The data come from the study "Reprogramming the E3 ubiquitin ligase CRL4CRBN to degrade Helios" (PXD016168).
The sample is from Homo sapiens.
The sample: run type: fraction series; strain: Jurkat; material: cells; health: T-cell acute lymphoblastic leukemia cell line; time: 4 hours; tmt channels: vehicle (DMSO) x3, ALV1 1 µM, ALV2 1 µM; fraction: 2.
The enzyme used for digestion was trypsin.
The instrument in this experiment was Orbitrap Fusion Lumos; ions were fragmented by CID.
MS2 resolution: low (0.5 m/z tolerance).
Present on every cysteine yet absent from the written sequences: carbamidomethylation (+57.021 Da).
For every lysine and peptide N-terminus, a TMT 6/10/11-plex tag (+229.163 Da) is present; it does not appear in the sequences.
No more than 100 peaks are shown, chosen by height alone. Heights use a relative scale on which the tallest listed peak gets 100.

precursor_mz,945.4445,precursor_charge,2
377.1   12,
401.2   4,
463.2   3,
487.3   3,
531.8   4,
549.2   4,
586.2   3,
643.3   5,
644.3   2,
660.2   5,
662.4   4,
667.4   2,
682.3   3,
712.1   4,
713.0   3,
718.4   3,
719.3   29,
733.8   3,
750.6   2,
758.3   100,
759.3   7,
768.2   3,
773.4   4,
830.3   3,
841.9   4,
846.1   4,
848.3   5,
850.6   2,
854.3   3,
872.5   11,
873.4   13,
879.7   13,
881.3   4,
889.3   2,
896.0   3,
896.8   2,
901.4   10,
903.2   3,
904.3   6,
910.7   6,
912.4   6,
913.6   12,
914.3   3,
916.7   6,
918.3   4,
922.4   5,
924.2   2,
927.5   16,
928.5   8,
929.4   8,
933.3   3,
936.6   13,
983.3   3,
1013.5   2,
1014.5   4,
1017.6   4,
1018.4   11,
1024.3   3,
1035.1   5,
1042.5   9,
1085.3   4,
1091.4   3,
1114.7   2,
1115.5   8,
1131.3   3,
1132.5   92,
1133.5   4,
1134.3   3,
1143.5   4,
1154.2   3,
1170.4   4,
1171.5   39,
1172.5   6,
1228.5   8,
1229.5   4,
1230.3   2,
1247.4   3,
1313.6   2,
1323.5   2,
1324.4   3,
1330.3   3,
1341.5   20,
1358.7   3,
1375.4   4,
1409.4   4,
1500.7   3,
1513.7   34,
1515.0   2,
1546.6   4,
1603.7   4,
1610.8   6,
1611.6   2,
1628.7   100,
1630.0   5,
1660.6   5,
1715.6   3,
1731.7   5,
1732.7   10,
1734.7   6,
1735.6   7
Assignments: y_3 +DSR = 377.1, y_5 +GN[Deamidated] = 549.2, y_6 +L = 662.4, y_7 +G = 719.3, y_8 +E = 848.3, y_10 +GL = 1018.4, y_11 +N = 1132.5, y_16 = 1546.6, y_17 +G = 1603.7, b_3 +GGG = 401.2, b_6 +GGQ = 643.3, b_7 +D = 758.3, b_8 +N = 872.5, b_9 +G = 929.4, b_10 +L = 1042.5, b_11 +E = 1171.5, b_12 +G = 1228.5, b_13 +L = 1341.5, b_15 +GN[Deamidated] = 1513.7, b_16 +D = 1628.7, b_17 +S = 1715.6, y_8-H2O = 830.3, y_11-NH3 = 1115.5, b_8-H2O = 854.3, b_9-NH3 = 912.4, b_13-H2O = 1323.5, b_16-H2O = 1610.8, a_5 = 487.3, a_9 = 901.4, a_10 = 1014.5, a_11 = 1143.5, a_13 = 1313.6, p-H2O^2 = 936.6, b_7 M+1 = 759.3, y_11 M+1 = 1133.5, b_11 M+1 = 1172.5
Shortlist:
* GGGGGQDNGLEGLGN[Deamidated]DSR, probability 98%
Error: +1.6 ppm
Cleavages seen: 14 of 17
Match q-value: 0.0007
Stretches of unproven order: G4-Q6, G14-N15